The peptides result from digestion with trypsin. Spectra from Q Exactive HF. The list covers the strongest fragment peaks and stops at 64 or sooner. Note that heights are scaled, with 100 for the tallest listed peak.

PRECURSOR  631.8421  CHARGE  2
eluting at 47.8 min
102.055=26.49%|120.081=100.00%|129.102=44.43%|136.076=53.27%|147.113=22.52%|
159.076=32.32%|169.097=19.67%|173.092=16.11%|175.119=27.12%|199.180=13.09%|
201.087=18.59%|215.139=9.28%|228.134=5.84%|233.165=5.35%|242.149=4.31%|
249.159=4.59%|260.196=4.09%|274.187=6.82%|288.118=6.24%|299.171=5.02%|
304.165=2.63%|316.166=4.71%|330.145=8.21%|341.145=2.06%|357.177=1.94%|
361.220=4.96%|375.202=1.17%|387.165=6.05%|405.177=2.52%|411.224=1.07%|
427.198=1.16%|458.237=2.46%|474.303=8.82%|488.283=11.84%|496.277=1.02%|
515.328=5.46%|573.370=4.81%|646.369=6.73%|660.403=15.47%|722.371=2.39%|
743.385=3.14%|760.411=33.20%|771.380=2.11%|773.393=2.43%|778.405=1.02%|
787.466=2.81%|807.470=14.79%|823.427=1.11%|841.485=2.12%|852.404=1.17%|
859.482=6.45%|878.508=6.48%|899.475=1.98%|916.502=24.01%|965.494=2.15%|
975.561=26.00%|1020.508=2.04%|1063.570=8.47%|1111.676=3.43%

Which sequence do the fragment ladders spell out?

Charge 2+ and m/z 631.8421 put the neutral mass of the precursor at 1261.670 Da.

y ladder, read from the C-terminal end, beginning with water plus a proton (19.018):
y1 175.119: +156.101 = R
y3 361.220: +186.101 = a mass that would fit S + V
y4 474.303: +113.083 = L/I
y5 573.370: +99.067 = V
y6 660.403: +87.033 = S
y7 807.470: +147.067 = F
y8 878.508: +71.038 = A
y9 975.561: +97.053 = P
The gap from the last y ion to the whole peptide (MH+) is 287.12, which corresponds to a mass that would fit T + W

Take a proton (1.007) as the start and read the b series from the N-terminus:
b2 159.076: +158.069 = a mass that would fit A + S, or G + T
b3 288.118: +129.042 = E

What the steps support is <158.069>EPAFSVL<186.101>R; they leave the rest open. Each L may be isoleucine.

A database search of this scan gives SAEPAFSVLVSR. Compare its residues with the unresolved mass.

SA accounts for the 158.069 gap (calc. 158.069).
VS accounts for the 186.101 gap (calc. 186.100).
Peptide mass: 1261.667 Da (calculated).

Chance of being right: 0.98
Fragment matches:
102.055: imm E
120.081: imm F
159.076: b2
175.119: y1
288.118: b3
316.166: internal PAF
361.220: y3
474.303: y4
488.283: y9++
573.370: y5
660.403: y6
807.470: y7
878.508: y8
975.561: y9
Further peaks fit a co-eluting peptide: EAFGVNMQIVR [z=2] - b2 201.087, y2 274.187, b4 405.177, y4 515.328, y5 646.369, y6 760.411, y7 859.482, y8 916.502, y9 1063.570